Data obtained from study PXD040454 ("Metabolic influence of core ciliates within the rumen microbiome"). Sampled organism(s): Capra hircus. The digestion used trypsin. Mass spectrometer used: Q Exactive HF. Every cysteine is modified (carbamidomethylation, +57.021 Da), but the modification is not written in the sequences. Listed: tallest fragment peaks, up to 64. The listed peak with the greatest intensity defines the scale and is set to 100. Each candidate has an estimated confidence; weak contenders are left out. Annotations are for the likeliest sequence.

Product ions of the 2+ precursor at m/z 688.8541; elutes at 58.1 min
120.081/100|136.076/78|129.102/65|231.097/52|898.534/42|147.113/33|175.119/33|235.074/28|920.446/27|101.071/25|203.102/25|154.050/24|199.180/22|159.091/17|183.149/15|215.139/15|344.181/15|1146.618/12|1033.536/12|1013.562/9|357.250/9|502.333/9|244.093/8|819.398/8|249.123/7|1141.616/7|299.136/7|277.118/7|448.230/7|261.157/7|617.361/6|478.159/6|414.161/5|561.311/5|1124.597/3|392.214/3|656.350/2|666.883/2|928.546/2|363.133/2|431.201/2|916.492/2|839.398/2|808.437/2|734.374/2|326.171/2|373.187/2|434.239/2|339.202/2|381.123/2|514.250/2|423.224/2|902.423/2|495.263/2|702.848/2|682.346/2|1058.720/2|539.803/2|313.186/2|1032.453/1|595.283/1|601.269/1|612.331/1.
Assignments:
175.119: y(1) +R
448.230: y(3) +WS
561.311: y(4) +I
819.398: y(6) +EE
920.446: y(7) +T
1033.536: y(8) +L
1146.618: y(9) +L
231.097: b(2) +TE
344.181: b(3) +L
431.201: y(3)-NH3
326.171: b(3)-H2O
203.102: a(2)
159.091: Imm-W
Peptide matches:
1) TELLTEEIWSR [0.90]
Modified residues: none
Theoretical neutral mass: 1375.6983 Da
Error: -3.4 ppm
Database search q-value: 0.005
Measured neutral mass: 1375.694 Da
Order taken from the database: T1-E2, W9-S10